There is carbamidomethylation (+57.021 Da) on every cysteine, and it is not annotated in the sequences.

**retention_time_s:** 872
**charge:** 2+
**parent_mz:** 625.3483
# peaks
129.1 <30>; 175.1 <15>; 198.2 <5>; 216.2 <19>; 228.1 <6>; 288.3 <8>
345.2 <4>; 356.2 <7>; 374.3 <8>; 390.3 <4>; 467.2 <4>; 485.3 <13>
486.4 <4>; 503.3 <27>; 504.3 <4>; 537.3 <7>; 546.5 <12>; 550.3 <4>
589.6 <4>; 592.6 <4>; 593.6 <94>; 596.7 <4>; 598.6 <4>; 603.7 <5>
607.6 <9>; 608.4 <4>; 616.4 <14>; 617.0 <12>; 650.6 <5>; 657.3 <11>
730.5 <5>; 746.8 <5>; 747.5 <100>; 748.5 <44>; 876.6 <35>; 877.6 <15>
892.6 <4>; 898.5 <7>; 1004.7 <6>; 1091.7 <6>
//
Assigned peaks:
ion	m/z
y1	175.1
y3	390.3
y4	537.3
y5	650.6
y6	747.5
y7	876.6
y8	1004.7
y9	1091.7
y9^2	546.5
b4	374.3
b5	503.3
y6-NH3	730.5
b3-H2O	228.1
b4-H2O	356.2
b5-H2O	485.3
precursor-H2O^2	616.4
b5 iso1	504.3
y6 iso1	748.5
y7 iso1	877.6
Proposed peptide: GTSKEPLFSKR
Probability correct: 99%
PTMs: none
Formula: C55H92N16O17
Precursor error: -0.5 ppm
Share of listed intensity explained: 57%
Backbone bonds with an ion: 8 of 10
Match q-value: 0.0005
Organism: Toxoplasma gondii
Observed mass: 1248.682 Da
Residues the ladder does not order: G1-T2, S9-K10

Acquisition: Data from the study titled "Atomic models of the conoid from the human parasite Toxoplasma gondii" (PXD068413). The sample was obtained from Toxoplasma gondii. Digestion was done with trypsin. Analysis was carried out on Orbitrap Eclipse. The fragment scans are low resolution (about ±0.5 m/z).